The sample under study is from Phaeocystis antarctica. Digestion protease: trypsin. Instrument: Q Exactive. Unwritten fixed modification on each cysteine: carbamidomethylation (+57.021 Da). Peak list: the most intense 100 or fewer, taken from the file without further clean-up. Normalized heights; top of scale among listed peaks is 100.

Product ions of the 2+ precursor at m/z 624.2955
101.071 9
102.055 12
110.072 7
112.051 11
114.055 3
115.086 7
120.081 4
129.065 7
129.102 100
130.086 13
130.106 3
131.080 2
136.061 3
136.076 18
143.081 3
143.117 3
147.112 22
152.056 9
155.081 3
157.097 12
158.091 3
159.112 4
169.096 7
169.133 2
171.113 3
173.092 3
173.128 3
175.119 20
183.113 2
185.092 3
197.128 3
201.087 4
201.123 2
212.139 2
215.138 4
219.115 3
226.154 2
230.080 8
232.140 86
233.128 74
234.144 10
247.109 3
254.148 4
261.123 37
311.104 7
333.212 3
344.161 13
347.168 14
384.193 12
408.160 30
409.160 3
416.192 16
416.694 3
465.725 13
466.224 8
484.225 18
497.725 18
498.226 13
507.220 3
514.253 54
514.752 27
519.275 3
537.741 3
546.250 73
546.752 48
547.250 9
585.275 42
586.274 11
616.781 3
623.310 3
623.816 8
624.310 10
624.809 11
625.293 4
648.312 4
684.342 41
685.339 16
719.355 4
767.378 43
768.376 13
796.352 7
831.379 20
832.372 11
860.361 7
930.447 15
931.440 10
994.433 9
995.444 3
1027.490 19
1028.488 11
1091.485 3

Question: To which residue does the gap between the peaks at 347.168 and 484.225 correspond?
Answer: gap=137.057; residue=histidine (H); residue mass=137.059

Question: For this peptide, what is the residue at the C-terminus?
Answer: Arginine, i.e. R.

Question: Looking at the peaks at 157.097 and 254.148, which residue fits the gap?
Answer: The observed gap, 97.051, agrees with the residue mass of proline (P), 97.053.

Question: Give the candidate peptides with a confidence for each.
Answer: GVPYM(ox)VTHDGR (near certain, 99%)

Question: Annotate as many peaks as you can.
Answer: 175.119 = y1 +R; 232.140 = y2 +G; 347.168 = y3 +D; 484.225 = y4 +H; 585.275 = y5 +T; 684.342 = y6 +V; 831.379 = y7 +M(ox); 416.192 = y7++; 994.433 = y8 +Y; 497.725 = y8++; 1091.485 = y9 +P; 546.250 = y9++; 157.097 = b2 +GV; 254.148 = b3 +P; 158.091 = y1-NH3; 767.378 = y7-CH4SO; 384.193 = y7-CH4SO++; 930.447 = y8-CH4SO; 465.725 = y8-CH4SO++; 1027.490 = y9-CH4SO; 514.253 = y9-CH4SO++; 537.741 = y9-NH3++; 129.102 = a2; 226.154 = a3; 169.133 = int VP-CO; 173.128 = int VT-CO; 183.113 = int VT-H2O; 197.128 = int VP; 201.123 = int VT; 219.115 = int M(ox)V-CO; 233.128 = int PY-CO; 247.109 = int M(ox)V; 261.123 = int PY; 311.104 = int YM(ox); 408.160 = int PYM(ox); 110.072 = immonium H; 136.076 = immonium Y; 130.106 = a2 M+1; 409.160 = int PYM(ox) M+1; 416.694 = y7++ M+1; 466.224 = y8-CH4SO++ M+1; 498.226 = y8++ M+1; 514.752 = y9-CH4SO++ M+1; 546.752 = y9++ M+1; 547.250 = y9++ M+2; 586.274 = y5 M+1; 685.339 = y6 M+1; 768.376 = y7-CH4SO M+1; 995.444 = y8 M+1; 1028.488 = y9-CH4SO M+1

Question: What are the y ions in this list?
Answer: y1, y2, y3, y4, y5, y6, y7, y8 and y9.

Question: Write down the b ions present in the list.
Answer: b2 and b3.